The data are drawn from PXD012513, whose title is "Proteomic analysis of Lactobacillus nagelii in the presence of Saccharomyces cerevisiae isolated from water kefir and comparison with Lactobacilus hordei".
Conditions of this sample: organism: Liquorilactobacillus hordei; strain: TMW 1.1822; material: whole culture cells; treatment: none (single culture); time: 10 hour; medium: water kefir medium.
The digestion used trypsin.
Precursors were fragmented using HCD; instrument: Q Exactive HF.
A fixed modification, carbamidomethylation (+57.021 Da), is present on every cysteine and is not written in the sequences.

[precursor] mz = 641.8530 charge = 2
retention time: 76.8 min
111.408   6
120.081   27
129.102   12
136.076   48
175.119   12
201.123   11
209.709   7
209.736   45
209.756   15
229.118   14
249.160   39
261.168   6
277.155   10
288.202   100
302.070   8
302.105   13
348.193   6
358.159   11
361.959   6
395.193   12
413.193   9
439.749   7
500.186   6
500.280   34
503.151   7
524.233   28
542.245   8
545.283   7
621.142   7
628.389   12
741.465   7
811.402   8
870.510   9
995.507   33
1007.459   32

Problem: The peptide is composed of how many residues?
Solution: Peptide length = 11 residues.

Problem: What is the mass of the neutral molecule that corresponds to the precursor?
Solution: Take the m/z, subtract 1.00728, multiply what remains by 2, and you get 1281.691 Da.

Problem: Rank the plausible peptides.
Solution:
- (pyro)-QSLTELKPDLR [confident, 99%]

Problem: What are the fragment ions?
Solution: 175.119 [y1], 288.202 [y2], 500.280 [y4], 628.389 [y5], 741.465 [y6], 870.510 [y7], 542.245 [b5], 995.507 [b9], 395.193 [b4-H2O], 524.233 [b5-H2O], 201.123 [internal-SL], 229.118 [internal-DL]